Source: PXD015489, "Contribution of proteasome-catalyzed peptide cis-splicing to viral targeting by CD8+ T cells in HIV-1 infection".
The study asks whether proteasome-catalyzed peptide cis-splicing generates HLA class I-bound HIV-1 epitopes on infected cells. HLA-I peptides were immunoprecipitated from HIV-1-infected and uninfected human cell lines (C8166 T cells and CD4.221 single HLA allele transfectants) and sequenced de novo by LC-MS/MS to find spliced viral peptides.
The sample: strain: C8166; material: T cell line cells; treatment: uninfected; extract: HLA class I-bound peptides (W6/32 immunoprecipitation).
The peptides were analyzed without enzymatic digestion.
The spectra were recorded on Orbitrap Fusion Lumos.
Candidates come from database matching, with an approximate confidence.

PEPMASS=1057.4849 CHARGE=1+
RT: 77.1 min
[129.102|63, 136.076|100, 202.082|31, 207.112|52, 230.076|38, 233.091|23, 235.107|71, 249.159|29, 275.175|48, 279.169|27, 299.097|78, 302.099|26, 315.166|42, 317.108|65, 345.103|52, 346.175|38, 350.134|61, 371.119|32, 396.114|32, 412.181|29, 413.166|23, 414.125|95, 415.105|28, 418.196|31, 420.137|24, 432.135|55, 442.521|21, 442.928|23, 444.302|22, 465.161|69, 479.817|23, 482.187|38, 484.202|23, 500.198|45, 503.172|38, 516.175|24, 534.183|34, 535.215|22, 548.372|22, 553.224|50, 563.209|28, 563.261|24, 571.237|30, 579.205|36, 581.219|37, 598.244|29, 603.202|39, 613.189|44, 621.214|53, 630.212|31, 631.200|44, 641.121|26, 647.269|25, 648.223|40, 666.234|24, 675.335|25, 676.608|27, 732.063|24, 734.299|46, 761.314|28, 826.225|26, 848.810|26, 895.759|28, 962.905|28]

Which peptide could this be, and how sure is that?
  YADDNSLLF	99%

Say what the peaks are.
136.076,Y immonium
207.112,a2
235.107,b2
279.169,y2
299.097,DNS-H2O internal
302.099,ADD internal
315.166,NSL internal
317.108,DNS internal
345.103,DDN internal
350.134,b3
432.135,DDNS internal
465.161,b4
579.205,b5
648.223,b6-H2O
666.234,b6
761.314,b7-H2O

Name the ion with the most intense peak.
The peak at m/z 136.076 comes from Y immonium, that is, the immonium ion of tyrosine.

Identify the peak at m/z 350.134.
At m/z 350.134 the ion is b3, which denotes the first 3 residues (YAD), charge 1+.

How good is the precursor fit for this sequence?
The calculated m/z equals 1057.4837; accordingly, the error equals +1.2 ppm.

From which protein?
Ras-related protein Rab-5A (RAB5A, P20339), residues 151 to 159; it is shared, with other genes numbering 2.